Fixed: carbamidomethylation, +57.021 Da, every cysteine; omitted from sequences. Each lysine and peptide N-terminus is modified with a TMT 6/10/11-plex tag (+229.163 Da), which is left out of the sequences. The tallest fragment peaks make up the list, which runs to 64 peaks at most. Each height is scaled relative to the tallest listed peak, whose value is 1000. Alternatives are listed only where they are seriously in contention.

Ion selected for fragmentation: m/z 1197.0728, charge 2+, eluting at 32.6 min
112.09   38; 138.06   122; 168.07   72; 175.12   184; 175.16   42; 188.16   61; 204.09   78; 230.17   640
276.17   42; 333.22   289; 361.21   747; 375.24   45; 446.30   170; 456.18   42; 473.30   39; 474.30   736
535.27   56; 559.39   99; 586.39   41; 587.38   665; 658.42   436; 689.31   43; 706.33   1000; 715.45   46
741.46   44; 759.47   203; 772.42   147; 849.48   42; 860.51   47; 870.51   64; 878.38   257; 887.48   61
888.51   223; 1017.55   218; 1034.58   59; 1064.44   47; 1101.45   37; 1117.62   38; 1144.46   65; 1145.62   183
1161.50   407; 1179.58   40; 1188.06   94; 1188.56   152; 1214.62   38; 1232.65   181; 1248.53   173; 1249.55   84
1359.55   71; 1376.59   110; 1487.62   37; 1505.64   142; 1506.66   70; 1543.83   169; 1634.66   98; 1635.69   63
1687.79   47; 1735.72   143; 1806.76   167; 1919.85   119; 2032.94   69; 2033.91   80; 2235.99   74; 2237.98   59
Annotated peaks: 175.12 -> y1, 276.17 -> y2, 375.24 -> y3, 535.27 -> y4, 706.33 -> y6, 878.38 -> y8, 1064.44 -> y10, 1161.50 -> y11, 1248.53 -> y12, 1376.59 -> y13, 1505.64 -> y14, 1634.66 -> y15, 1735.72 -> y16, 1806.76 -> y17, 1919.85 -> y18, 2032.94 -> y19, 361.21 -> b1, 474.30 -> b2, 587.38 -> b3, 658.42 -> b4, 759.47 -> b5, 888.51 -> b6, 1017.55 -> b7, 1145.62 -> b8, 1232.65 -> b9, 689.31 -> y6-NH3, 1487.62 -> y14-H2O, 741.46 -> b5-H2O, 870.51 -> b6-H2O, 1214.62 -> b9-H2O, 333.22 -> a1, 446.30 -> a2, 559.39 -> a3, 860.51 -> a6, 1117.62 -> a8, 1188.06 -> precursor-H2O^2, 1188.56 -> precursor-NH3^2, 112.09 -> immonium R-NH3, 230.17 -> cleaved tag
Best candidate: MLLATEEQSPGEGDGNCVTR, 0.99
Modified residues: only the fixed ones
Elemental formula: C94[13C]4H162N27[15N]O37S2
Precursor mass error: +4.5 ppm
Bonds covered: 16 of 19
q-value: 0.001
Source protein: Ceruloplasmin (CP, P00450)
Residues: 158-177
Organism: Homo sapiens
Stretches of unproven order: G11-E12, G13-D14, G15-N16

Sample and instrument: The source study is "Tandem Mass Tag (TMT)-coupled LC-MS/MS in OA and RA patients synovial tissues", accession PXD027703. Derived from Homo sapiens. Sample details: run type: fraction series; material: synovial tissue; mixed groups: rheumatoid arthritis pools and osteoarthritis pools; extract: high pH reversed-phase peptide fraction. Digestion protease: trypsin. Acquired on Q Exactive with HCD.